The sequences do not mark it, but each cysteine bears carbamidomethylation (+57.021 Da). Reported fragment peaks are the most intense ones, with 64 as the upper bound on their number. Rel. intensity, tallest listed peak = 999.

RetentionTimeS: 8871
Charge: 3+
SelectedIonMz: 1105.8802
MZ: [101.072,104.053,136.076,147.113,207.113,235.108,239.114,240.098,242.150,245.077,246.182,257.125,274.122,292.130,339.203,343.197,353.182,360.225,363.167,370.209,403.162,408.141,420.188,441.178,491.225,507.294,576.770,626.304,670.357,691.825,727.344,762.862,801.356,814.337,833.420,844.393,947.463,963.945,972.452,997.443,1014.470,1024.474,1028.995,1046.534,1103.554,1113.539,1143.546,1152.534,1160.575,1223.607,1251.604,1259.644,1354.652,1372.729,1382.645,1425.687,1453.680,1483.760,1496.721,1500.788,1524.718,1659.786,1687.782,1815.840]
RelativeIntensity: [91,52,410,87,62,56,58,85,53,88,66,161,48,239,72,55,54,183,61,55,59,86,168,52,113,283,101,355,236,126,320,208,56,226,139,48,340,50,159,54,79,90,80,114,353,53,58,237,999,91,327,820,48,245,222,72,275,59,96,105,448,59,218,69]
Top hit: DEYYSRPLQVMAAYQQIVGGVNYYFNVK, near certain
Elemental formula: C153H223N37O44S | Monoisotopic mass: 3314.6070 Da | Error: +3.5 ppm | Bonds covered: 23 of 27 | Source protein: Cystatin-D (CST5, P28325) | Taxon: Homo sapiens | Measured neutral mass: 3314.619 Da | Stretches of unproven order: D1-E2, Y4-R6, P7-L8
Fragment assignments: 101.072 is imm. Q, 104.053 is imm. M, 136.076 is imm. Y, 147.113 is y1, 207.113 is AY-CO internal, 235.108 is AY internal, 242.150 is LQ internal, 245.077 is b2, 246.182 is y2, 257.125 is QQ internal, 274.122 is MAA internal, 292.130 is YQ internal, 339.203 is PLQ internal, 343.197 is y3-NH3, 360.225 is y3, 363.167 is AYQ internal, 370.209 is QQI internal, 408.141 is b3, 420.188 is YQQ internal, 441.178 is NYY internal, 491.225 is AYQQ internal, 507.294 is y4, 576.770 is b9++, 626.304 is b10++, 670.357 is y5, 691.825 is b11++, 727.344 is b12++, 762.862 is b13++, 814.337 is b6, 833.420 is y6, 844.393 is b14++, 947.463 is y7, 963.945 is b16-NH3++, 972.452 is b16++, 1024.474 is b8, 1028.995 is b17++, 1046.534 is y8, 1103.554 is y9, 1143.546 is y10-NH3, 1152.534 is b9, 1160.575 is y10, 1223.607 is a10, 1251.604 is b10, 1259.644 is y11, 1354.652 is a11, 1372.729 is y12, 1382.645 is b11, 1425.687 is a12, 1453.680 is b12, 1483.760 is y13-NH3, 1496.721 is a13, 1500.788 is y13, 1524.718 is b13, 1659.786 is a14, 1687.782 is b14, 1815.840 is b15

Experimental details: Sample origin: Homo sapiens. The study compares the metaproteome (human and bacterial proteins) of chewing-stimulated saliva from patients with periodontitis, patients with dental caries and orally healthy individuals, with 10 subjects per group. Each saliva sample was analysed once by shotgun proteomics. Experimental condition: material: stimulated saliva; extract: LysC and trypsin digest; method: nano-LC C18 reversed phase, Q Exactive HF, top12 DDA HCD. Proteins were subjected to digestion with trypsin. Fragmented by HCD.